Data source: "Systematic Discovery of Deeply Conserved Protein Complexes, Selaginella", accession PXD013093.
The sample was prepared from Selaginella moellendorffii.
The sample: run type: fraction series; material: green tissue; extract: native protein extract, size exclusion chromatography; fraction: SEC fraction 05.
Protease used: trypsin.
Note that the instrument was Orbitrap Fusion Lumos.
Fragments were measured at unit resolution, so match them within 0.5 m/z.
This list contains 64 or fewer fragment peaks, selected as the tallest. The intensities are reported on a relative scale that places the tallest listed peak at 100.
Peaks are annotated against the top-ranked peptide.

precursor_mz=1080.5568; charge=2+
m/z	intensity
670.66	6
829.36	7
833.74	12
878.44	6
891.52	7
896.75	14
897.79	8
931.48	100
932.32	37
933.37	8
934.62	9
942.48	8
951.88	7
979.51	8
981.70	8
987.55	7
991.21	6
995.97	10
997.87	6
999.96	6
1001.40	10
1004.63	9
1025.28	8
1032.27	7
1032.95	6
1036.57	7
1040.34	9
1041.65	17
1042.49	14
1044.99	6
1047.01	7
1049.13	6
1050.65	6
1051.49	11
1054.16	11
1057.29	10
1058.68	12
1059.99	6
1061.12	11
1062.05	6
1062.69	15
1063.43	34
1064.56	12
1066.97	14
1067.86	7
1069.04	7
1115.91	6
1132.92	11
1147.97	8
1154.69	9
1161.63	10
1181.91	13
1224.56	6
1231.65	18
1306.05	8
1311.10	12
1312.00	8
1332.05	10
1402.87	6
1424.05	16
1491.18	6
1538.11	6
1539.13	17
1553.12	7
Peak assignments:
mz,ion
833.74,y15²⁺
896.75,y8
897.79,y8+i
979.51,b8
995.97,y9
1066.97,y10
1067.86,y10+i
1181.91,y11
1311.10,y12
1312.00,y12+i
1424.05,y13
1553.12,y14
Proposed peptide: YTDDLELEDAVHTAILTLK (90%)
PTMs: none | Calculated mass: 2159.0998 Da | Error: -0.3 ppm | Intensity explained: 18% | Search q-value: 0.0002 | Protein: Proteasome subunit alpha type (SELMODRAFT_177615, D8S7M6) | Location: 176-194 | Species: Selaginella moellendorffii | Measured neutral mass: 2159.099 Da